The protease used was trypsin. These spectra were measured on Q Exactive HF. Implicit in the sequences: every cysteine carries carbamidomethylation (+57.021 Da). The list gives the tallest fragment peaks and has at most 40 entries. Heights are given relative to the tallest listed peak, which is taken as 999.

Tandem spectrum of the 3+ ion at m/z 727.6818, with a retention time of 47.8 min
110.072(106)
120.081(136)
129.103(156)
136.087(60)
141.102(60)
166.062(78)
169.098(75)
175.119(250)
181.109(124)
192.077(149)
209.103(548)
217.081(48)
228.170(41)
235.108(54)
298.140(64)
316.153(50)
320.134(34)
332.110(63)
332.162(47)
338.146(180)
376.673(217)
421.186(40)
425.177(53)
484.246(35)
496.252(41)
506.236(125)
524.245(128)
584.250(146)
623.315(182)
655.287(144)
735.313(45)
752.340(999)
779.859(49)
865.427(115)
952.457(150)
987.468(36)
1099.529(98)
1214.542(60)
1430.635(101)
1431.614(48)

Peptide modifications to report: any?
No, nothing to report.

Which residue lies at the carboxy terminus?
Arginine (R).

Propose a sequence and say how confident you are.
AHESVVKSEDFSLPAYMDR (confidence 99%)

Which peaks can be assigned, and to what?
m/z 752.340: y6+
m/z 209.103: b2+
m/z 175.119: y1+
m/z 376.673: y6++
m/z 623.315: b6+
m/z 338.146: b3+
m/z 952.457: y8+
m/z 584.250: y4+
m/z 655.287: y5+
m/z 120.081: immonium F
m/z 524.245: b5+
m/z 506.236: b5-H2O+
m/z 181.109: a2+
m/z 865.427: y7+
m/z 110.072: immonium H
m/z 1430.635: y12+
m/z 1099.529: y9+
m/z 169.098: internal PA
m/z 298.140: internal ESV-H2O
m/z 332.110: internal SED
m/z 141.102: internal PA-CO
m/z 1214.542: y10+
m/z 235.108: internal FS
m/z 425.177: b4+
m/z 316.153: internal ESV
m/z 779.859: y13++
m/z 217.081: internal ES
m/z 332.162: internal PAY
m/z 735.313: y6-NH3+
m/z 228.170: internal VK
m/z 496.252: a5+
m/z 421.186: y3+
m/z 484.246: b9++
m/z 320.134: b3-H2O+

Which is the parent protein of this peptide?
Cytochrome c oxidase subunit 4 isoform 1, mitochondrial (COX4I1, P13073), residues 23 to 41.

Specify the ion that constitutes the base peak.
The annotation at m/z 752.340 is y6+, which stands for the last 6 residues (PAYMDR), charge 1+.

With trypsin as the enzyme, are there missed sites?
Count: 1. Location: after K7.

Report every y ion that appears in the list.
y1, y3, y4, y5, y6, y7, y8, y9, y10, y12 and y13.